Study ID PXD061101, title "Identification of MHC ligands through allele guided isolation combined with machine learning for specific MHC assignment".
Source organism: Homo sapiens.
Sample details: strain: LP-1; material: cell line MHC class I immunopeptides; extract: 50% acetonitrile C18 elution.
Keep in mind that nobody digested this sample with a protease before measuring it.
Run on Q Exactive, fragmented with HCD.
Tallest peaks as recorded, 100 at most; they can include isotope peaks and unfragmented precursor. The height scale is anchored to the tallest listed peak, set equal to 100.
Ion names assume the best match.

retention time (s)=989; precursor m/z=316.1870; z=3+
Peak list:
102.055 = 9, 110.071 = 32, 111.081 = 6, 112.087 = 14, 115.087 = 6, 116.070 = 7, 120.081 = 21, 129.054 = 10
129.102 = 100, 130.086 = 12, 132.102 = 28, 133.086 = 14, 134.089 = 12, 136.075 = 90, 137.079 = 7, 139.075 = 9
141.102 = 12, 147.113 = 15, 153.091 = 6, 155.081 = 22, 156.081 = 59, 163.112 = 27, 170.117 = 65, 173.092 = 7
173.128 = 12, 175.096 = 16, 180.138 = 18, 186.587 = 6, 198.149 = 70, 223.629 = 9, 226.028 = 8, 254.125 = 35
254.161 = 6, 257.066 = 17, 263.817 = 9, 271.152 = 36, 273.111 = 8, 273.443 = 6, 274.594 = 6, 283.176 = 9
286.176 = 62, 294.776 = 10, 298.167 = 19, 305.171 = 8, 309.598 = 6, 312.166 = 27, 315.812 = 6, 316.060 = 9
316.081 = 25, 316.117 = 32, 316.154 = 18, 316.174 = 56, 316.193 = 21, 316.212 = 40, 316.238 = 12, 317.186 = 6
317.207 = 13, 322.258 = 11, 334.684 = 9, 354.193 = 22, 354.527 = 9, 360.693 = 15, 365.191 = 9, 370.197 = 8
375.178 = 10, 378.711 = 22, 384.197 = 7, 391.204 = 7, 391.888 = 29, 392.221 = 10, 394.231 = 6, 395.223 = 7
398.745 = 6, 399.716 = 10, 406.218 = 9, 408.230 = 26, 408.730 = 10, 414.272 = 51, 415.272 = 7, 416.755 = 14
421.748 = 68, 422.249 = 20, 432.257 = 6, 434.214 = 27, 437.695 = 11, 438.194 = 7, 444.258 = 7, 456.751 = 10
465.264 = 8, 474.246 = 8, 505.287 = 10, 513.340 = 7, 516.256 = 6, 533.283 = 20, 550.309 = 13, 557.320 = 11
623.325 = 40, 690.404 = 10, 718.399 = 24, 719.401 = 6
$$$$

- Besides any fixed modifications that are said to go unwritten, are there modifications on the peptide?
  Modifications to report: none.

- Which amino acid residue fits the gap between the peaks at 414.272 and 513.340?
  The step is 99.068; valine (V) has residue mass 99.068 and matches it.

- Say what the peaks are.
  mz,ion
132.102,y1
286.176,y3
414.272,y4
513.340,y5
416.755,y7^2
271.152,b2
434.214,b3
533.283,b4
408.230,b7^2
254.125,b2-NH3
516.256,b4-NH3
399.716,b7-NH3^2
406.218,a3
505.287,a4
283.176,KPG internal
112.087,imm(R-NH3)
136.075,imm(Y)
137.079,imm(Y) isotope
408.730,b7^2 isotope
415.272,y4 isotope

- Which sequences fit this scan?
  {"NRYVKPGL": "confident"}

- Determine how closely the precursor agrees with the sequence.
  The calculated m/z is 316.1871, so the error is -0.5 ppm.